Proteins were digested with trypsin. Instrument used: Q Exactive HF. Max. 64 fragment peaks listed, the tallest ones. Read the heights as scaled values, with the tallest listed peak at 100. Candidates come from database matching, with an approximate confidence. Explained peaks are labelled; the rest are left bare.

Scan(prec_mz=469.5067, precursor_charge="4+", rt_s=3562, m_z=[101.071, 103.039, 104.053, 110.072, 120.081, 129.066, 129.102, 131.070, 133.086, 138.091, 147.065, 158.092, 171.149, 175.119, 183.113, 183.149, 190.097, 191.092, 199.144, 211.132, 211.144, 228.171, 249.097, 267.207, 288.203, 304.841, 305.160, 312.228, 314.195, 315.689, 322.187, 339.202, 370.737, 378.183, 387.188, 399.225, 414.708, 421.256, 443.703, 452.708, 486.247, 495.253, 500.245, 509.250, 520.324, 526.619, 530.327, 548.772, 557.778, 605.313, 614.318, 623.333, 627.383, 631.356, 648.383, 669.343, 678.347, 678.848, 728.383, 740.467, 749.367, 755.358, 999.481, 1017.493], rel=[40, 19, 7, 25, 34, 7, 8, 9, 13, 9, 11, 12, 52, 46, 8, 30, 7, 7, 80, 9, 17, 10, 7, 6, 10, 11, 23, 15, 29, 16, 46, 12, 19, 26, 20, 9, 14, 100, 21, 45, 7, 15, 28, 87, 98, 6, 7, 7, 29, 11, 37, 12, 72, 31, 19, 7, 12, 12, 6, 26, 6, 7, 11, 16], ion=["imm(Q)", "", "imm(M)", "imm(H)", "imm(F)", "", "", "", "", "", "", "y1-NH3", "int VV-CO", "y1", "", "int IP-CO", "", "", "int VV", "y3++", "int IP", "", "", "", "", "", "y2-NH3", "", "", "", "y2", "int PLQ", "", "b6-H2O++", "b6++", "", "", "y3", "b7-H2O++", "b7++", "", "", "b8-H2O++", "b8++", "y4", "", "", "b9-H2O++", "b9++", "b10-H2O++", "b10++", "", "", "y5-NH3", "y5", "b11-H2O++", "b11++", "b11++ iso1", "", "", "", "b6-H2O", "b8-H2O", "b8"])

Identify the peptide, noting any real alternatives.
EQHQIHMIPLQVVFR
How sure: confident

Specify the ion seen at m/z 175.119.
At m/z 175.119: y1, corresponding to the last residue (R), charge 1+.

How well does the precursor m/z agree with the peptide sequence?
The calculated m/z equals 469.5069; accordingly, the error equals -0.4 ppm.

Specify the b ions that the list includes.
b6, b7, b8, b9, b10 and b11.